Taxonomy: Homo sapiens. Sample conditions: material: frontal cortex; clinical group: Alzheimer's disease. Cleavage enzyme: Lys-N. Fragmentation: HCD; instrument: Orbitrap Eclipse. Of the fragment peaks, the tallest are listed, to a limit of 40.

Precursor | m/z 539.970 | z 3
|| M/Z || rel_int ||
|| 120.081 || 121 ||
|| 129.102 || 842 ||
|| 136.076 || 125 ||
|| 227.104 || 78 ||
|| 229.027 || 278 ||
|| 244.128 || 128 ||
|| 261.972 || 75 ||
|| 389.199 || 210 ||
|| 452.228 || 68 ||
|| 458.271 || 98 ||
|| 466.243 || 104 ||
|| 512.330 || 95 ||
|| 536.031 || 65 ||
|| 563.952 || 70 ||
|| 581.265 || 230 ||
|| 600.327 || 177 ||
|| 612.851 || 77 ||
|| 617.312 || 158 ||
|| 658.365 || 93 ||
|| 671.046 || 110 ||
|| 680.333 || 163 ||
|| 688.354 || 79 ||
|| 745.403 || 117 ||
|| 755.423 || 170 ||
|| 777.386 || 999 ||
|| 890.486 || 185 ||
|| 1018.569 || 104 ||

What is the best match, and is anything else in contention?
KDAATIKLPVDQYR
ID confidence: confident
Alternatives: nothing close

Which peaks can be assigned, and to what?
466.24: y_3 | 581.27: y_4 | 680.33: y_5 | 777.39: y_6 | 389.20: y_6++ | 890.49: y_7 | 1018.57: y_8 | 745.40: y_13++ | 244.13: b_2 | 600.33: b_6 | 227.10: b_2-NH3 | 136.08: imm(Y)

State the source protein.
Triple QxxK/R motif-containing protein (TRIQK, Q629K1), residues 4 to 17.

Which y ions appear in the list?
y3, y4, y5, y6, y7, y8 and y13.